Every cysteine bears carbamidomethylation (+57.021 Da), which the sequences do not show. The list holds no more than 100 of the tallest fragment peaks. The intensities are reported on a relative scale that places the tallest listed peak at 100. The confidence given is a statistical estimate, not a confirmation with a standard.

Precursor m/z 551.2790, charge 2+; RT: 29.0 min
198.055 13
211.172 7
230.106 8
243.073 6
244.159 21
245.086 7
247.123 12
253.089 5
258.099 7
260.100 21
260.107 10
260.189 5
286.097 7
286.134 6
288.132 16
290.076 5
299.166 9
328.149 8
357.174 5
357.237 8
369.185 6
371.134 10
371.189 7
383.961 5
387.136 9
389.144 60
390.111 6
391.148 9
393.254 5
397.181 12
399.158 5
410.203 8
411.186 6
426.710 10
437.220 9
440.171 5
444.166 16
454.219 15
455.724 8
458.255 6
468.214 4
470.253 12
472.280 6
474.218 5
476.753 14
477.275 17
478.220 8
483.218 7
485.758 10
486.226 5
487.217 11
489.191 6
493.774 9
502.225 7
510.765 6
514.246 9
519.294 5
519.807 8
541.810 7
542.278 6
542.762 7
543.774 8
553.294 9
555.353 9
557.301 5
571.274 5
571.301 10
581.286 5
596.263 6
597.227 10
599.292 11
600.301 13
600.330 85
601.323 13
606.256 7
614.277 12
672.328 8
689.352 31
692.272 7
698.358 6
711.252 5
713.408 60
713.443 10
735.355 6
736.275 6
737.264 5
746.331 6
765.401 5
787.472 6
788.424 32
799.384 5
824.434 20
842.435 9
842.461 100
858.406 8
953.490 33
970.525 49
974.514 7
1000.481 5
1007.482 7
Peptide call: MQELGADIPK, moderate / MQELGADLPK, very low
Mass alone cannot separate the I and L versions.
Precursor neutral mass: 1100.543 Da
Assigned peaks under the best match: 260.11 = b2+, 357.17 = internal LGAD, 371.13 = b3-H2O+, 371.19 = internal QEL, 389.14 = b3+, 472.28 = y4+, 476.75 = y9-H2O++, 485.76 = y9++, 502.23 = b4+, 542.28 = parent-H2O++, 542.76 = parent-NH3++, 600.33 = y6+, 713.41 = y7+, 842.46 = y8+, 858.41 = b8+, 953.49 = y9-NH3+, 970.53 = y9+

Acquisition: Proteins were proteolysed with trypsin.